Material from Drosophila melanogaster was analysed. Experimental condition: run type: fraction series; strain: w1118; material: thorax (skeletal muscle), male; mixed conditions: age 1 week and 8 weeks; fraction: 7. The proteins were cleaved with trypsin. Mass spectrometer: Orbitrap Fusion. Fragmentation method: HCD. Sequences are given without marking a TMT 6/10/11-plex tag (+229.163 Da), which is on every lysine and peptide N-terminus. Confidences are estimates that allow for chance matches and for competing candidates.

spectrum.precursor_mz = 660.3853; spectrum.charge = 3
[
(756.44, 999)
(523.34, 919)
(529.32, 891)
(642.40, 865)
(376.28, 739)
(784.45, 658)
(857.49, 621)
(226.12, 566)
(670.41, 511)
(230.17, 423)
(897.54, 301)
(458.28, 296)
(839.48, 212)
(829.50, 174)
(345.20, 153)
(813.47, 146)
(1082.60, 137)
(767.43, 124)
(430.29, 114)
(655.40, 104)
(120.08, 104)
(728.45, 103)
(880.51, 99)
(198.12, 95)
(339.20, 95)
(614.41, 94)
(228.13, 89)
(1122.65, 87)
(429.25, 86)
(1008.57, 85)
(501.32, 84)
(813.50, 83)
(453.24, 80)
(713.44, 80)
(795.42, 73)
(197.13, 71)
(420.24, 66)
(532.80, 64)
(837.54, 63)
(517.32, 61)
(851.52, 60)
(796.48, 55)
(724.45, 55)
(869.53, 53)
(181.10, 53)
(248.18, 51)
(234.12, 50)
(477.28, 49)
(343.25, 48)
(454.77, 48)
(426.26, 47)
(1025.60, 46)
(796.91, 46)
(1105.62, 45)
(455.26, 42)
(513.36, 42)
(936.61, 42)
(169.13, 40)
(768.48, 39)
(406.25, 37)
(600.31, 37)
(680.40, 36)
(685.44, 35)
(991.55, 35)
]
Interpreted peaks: {"b5": 756.44, "y2": 523.34, "b3": 529.32, "b4": 642.40, "y1": 376.28, "y4": 784.45, "b6": 857.49, "int PQ": 226.12, "y3": 670.41, "whole tag": 230.17, "y5": 897.54, "b2": 458.28, "b6-H2O": 839.48, "a6": 829.50, "b1": 345.20, "b8": 1082.60, "y4-NH3": 767.43, "a2": 430.29, "immonium F": 120.08, "a5": 728.45, "y5-NH3": 880.51, "int PQ-CO": 198.12, "int PQL": 339.20, "a4": 614.41, "int LN": 228.13, "y7": 1122.65, "y6-NH3": 1008.57, "a3": 501.32, "int PQLN": 453.24, "y6": 1025.60, "y7-NH3": 1105.62, "int PQLNF": 600.31}
Best hit: DLALNTPQLNFFK, probability 99%
Formula: C87[13C]8H149N19[15N]2O24 | Bond coverage: 12 of 12 | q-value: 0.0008 | Precursor neutral mass: 1978.134 Da